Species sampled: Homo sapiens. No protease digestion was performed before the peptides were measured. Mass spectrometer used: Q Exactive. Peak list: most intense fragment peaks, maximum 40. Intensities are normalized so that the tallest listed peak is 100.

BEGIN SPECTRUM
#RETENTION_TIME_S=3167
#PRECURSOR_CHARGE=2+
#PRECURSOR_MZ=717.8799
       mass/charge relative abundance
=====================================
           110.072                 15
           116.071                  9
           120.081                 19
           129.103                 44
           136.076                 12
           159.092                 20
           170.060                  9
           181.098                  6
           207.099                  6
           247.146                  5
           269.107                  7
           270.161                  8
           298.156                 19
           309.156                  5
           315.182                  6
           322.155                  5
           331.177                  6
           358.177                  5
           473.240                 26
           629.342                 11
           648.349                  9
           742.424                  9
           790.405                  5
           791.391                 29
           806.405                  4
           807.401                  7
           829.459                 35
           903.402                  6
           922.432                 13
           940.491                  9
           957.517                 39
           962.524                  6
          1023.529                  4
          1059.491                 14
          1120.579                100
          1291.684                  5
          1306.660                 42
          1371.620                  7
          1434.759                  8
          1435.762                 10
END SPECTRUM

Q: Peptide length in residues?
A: 11 residues long.

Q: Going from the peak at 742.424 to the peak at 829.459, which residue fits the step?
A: The peaks are 87.035 apart, matching serine (S) with residue mass 87.032.

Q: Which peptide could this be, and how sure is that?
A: KWYQSIRPPYP
Chance of being right: 99%

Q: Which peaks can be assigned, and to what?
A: 1120.579: y9, 1306.660: y10, 957.517: y8, 829.459: y7, 473.240: y4, 159.092: immonium W, 298.156: b2-NH3, 136.076: immonium Y, 629.342: y5, 1435.762: precursor iso1, 742.424: y6, 116.071: y1, 940.491: y8-NH3, 1434.759: precursor, 315.182: b2, 962.524: b7, 358.177: y3-H2O

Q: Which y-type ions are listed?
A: y1, y4, y5, y6, y7, y8, y9 and y10.

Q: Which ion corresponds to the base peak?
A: The ion y9 accounts for m/z 1120.579: the last 9 residues (YQSIRPPYP), charge 1+.